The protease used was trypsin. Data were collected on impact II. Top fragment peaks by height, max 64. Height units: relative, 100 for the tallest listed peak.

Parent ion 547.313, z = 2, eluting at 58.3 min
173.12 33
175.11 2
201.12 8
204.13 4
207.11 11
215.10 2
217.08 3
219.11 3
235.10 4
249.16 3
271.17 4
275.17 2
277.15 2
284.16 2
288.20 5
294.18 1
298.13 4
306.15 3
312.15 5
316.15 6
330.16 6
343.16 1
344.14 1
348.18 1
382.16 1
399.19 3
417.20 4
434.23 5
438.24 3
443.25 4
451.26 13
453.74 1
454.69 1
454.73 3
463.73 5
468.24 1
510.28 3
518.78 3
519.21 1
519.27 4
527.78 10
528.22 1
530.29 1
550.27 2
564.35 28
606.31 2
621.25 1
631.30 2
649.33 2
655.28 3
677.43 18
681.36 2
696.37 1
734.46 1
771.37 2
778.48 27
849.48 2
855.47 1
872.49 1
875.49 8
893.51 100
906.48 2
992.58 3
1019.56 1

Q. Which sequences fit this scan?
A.
- TVDTLLYLR, probability 99%

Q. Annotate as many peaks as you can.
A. y7 893.51 | y4 564.35 | y6 778.48 | y5 677.43 | y3 451.26 | y7-H2O 875.49 | b3 316.15 | DTL internal 330.16 | DTL-H2O internal 312.15 | y3-NH3 434.23 | y2 288.20 | DTLL internal 443.25 | y2-NH3 271.17 | b4 417.20 | b4-H2O 399.19 | y8 992.58 | VD internal 215.10

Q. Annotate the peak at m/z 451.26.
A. m/z 451.26 is identified as y3, representing the last 3 residues (YLR), charge 1+.

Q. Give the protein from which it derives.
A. Major capsid protein (gp32, A9J7B7), residues 87 to 95.

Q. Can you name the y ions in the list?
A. y2, y3, y4, y5, y6, y7 and y8.

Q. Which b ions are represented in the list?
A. b3 and b4.